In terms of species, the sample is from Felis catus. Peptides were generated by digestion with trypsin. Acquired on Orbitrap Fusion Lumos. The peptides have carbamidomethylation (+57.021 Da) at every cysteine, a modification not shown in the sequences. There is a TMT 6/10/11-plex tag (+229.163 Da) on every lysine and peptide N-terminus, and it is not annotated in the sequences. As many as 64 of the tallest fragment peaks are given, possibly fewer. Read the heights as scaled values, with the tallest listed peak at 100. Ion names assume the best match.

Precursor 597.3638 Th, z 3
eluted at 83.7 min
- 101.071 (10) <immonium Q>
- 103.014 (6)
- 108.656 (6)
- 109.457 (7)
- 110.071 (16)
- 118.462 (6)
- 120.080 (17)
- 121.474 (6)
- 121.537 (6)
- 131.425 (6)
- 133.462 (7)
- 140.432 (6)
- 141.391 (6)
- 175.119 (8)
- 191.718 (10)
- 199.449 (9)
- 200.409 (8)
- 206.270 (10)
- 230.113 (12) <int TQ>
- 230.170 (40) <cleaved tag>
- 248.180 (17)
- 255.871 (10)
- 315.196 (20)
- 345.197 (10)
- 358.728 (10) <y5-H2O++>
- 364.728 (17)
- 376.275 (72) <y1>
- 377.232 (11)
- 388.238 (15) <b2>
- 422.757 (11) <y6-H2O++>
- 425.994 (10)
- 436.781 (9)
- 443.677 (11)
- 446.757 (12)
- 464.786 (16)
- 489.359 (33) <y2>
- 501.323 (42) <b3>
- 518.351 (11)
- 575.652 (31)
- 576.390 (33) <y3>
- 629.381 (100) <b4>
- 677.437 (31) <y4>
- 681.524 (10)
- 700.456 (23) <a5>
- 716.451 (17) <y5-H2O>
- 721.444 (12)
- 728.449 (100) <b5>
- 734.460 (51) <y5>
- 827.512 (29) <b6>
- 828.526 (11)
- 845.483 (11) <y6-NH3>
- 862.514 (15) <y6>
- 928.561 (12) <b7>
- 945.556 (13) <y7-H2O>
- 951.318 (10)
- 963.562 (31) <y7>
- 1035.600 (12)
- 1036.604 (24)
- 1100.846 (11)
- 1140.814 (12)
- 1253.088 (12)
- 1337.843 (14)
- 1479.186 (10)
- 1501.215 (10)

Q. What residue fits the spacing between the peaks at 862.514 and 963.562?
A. With a residue mass of 101.048, threonine (T) matches the gap of 101.048.

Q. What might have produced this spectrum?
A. GTIQVVTQGTSLK, firm, 99%

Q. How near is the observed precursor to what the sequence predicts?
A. -1.1 ppm, based on a calculated m/z of 597.3644.

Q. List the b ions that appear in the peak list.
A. b2, b3, b4, b5, b6 and b7.

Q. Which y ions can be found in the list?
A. y1, y2, y3, y4, y5, y6 and y7.

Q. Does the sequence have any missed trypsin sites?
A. No site was missed.